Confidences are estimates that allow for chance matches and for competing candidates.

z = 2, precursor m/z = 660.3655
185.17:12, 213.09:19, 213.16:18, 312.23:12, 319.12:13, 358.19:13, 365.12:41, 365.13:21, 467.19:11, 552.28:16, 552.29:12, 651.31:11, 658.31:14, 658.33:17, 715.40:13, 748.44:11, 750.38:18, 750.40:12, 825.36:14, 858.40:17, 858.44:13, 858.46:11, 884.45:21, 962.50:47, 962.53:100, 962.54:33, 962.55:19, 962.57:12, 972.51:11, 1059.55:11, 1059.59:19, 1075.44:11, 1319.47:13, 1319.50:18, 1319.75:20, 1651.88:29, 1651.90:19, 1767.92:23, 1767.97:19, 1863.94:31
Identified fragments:
358.19  y3+ +PIE
213.16  b2+ +LV
312.23  b3+ +V
748.44  b7+
962.53  b9+ +VD
1059.59  b10+ +P
185.17  a2+
467.19  internal-HDVD
Best match: LVVIAHDVDPIE
Conf.: 90%
Mass error: +2.4 ppm
Matched intensity: 25%
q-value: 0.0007
Protein: Large ribosomal subunit protein eL8 (RPL7A, P62424)
Location: 154-165
Observed mass: 1318.716 Da
Order taken from the database: L1-V2, I4-D7, V8-D9, I11-E12

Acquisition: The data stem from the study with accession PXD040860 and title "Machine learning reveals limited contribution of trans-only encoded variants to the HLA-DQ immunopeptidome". Sample: Homo sapiens. The sample: run type: fraction series; strain: IHW09084; material: HLA-homozygous B lymphoblastoid cells; medium: RPMI with 15% fetal bovine serum and sodium pyruvate; extract: HLA-DQ-bound peptides (SPVL3 antibody affinity eluate); fraction: RP-HPLC fraction 21. No protease was used to prepare these peptides. Instrument: TripleTOF 5600.